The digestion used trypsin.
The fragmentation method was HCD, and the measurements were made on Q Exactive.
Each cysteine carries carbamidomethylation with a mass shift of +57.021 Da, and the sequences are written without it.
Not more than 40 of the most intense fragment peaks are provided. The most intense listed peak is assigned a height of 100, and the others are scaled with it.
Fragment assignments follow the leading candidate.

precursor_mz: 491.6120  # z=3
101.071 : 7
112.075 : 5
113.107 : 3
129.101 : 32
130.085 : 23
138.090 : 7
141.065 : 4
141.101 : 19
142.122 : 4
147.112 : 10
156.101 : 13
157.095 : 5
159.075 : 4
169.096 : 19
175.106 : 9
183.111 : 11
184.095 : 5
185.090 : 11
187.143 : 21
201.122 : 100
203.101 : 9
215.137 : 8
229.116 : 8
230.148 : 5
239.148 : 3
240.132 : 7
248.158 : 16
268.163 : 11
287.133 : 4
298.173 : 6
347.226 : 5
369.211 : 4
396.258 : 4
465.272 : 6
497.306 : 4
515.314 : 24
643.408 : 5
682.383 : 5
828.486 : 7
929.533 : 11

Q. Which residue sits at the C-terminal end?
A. Lysine, written K.

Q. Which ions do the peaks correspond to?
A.
y1 +K 147.112
y2 +T 248.158
y3 +V 347.226
y5 +PA 515.314
y6 +K 643.408
y8 +GQ 828.486
y9 +T 929.533
y9^2 465.272
b2 +DL 229.116
y1-18 129.101
y1-17 130.085
y2-18 230.148
y5-18 497.306
a2 201.122
internal TG-18 141.065
internal PA-28 141.101
internal TG 159.075
internal PA 169.096
internal TT-28 175.106
internal TT-18 185.090
internal LT-28 187.143
internal TT 203.101
internal LT 215.137
internal PAV 268.163
internal TGQ 287.133
internal PAVT 369.211
internal KPAV 396.258
Imm-Q 101.071

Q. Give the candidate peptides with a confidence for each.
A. {"DLTTITGQKPAVTK": "99%"}

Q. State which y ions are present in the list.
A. y1, y2, y3, y5, y6, y8 and y9.